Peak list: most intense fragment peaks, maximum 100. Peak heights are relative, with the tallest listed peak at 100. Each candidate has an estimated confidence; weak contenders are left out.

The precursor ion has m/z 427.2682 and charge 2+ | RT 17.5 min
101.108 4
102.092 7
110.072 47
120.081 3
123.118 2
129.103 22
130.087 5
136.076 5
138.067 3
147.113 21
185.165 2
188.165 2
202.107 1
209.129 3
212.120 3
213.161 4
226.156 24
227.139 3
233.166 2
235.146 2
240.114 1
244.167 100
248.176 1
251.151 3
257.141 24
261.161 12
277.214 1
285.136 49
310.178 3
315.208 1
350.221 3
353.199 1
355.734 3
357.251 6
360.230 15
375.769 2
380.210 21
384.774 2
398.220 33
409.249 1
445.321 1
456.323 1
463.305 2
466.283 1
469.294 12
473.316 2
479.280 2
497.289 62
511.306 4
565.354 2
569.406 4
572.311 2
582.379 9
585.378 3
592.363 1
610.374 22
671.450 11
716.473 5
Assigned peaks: [(244.167, "y2+"), (497.289, "b4+"), (285.136, "b2+"), (110.072, "H immonium"), (398.220, "b3+"), (257.141, "a2+"), (226.156, "y2-H2O+"), (129.103, "y1-H2O+"), (610.374, "b5+"), (147.113, "y1+"), (380.210, "b3-H2O+"), (360.230, "internal FLV"), (469.294, "a4+"), (261.161, "internal FL"), (582.379, "a5+"), (357.251, "y3+"), (716.473, "y6+"), (130.087, "y1-NH3+"), (569.406, "y5+"), (101.108, "K immonium"), (213.161, "internal LV"), (120.081, "F immonium"), (227.139, "y2-NH3+"), (233.166, "internal FL-CO"), (185.165, "internal LV-CO"), (479.280, "b4-H2O+"), (473.316, "internal FLVI"), (456.323, "y4+"), (592.363, "b5-H2O+")]
Suggested sequence: HFLVIPK - 0.99
Molecular formula: C43H68N10O8
Calculated monoisotopic mass: 852.5222 Da
Precursor error: -0.4 ppm
Bond coverage: 6 of 6
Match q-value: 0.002
Observed mass: 852.522 Da
Termini: one end was not made by the enzyme
Residues the ladder does not order: none

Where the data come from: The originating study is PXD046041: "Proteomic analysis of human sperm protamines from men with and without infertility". The sample was taken from Homo sapiens. Digestion of the proteins employed trypsin. Recorded on Orbitrap Fusion Lumos.